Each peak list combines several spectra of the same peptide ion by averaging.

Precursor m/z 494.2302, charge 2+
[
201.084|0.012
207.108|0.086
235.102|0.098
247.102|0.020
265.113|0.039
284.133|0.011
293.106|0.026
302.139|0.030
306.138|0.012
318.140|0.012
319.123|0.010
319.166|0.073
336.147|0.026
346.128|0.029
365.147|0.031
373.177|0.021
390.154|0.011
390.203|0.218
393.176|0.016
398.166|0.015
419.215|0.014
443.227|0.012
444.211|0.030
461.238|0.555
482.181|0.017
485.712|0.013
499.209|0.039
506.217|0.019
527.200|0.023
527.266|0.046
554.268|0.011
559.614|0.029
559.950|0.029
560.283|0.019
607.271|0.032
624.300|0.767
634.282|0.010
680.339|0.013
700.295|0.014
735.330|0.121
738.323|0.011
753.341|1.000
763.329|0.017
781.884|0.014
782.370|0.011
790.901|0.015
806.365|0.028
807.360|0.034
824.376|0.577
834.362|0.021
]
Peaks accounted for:
m/z 201.084: int AE
m/z 207.108: a2
m/z 235.102: b2
m/z 265.113: int EY-CO
m/z 293.106: int EY
m/z 302.139: y3-NH3
m/z 306.138: int YAA
m/z 319.166: y3
m/z 336.147: a3
m/z 373.177: y4-NH3
m/z 390.203: y4
m/z 393.176: int YAAS
m/z 443.227: y5-H2O
m/z 444.211: y5-NH3
m/z 461.238: y5
m/z 485.712: precursor-NH3^2
m/z 499.209: a4
m/z 527.200: b4
m/z 607.271: y6-NH3
m/z 624.300: y6
m/z 735.330: y7-H2O
m/z 753.341: y7
m/z 806.365: y8-H2O
m/z 824.376: y8
Putative IDs:
1. YAEYAASGR - 99%
Elemental formula: C43H62N12O15; Theoretical neutral mass: 986.4458 Da; Share of listed intensity explained: 89%; Bond coverage: 6 of 8

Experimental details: Species: Zea mays. Method used for fragmentation: CID.